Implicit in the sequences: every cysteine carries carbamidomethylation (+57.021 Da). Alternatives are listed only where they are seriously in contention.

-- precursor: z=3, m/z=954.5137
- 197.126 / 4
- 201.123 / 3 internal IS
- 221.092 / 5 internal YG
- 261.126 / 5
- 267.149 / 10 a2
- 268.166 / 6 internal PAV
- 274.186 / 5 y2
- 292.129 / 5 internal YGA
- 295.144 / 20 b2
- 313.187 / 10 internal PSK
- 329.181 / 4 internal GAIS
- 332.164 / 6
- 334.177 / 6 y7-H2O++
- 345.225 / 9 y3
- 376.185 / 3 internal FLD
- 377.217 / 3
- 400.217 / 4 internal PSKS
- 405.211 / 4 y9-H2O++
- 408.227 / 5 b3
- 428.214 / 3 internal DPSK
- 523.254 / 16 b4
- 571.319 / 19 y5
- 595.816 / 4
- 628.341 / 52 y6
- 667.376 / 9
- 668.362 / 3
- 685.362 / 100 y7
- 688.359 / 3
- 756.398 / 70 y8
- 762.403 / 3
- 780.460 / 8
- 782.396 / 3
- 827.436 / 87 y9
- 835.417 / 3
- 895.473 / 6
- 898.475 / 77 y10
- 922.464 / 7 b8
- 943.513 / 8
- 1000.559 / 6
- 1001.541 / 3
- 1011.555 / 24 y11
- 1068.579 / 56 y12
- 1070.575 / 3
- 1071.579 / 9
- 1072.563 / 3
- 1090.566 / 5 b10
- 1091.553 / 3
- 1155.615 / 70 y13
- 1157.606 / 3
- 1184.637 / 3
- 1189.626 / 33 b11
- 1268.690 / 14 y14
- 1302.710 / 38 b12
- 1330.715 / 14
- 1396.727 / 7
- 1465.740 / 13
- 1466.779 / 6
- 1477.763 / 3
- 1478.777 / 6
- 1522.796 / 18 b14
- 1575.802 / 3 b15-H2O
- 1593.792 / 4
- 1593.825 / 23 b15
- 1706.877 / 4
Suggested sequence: FFLDPSKSPAVLYGAISGLAAAGGPEAVR
Est. probability: 0.99
Modified residues: none
Theoretical neutral mass: 2860.5123 Da
Cleavages seen: 20 of 28
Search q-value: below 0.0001
From protein: TBP-associated factor 6 (SMACR_05148, A0A8S8ZQZ1)
Organism: Sordaria macrospora
Neutral mass: 2860.519 Da

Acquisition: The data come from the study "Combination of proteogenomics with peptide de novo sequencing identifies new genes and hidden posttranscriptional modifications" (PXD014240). Taxonomy: Sordaria macrospora. Conditions of this sample: strain: R19027 (wild type); genotype: wild type; genome: PRJNA391581; material: mycelium; time: 7 days; medium: BMM liquid medium; method: trypsin digestion, pH 8. Proteins were cut into peptides with trypsin.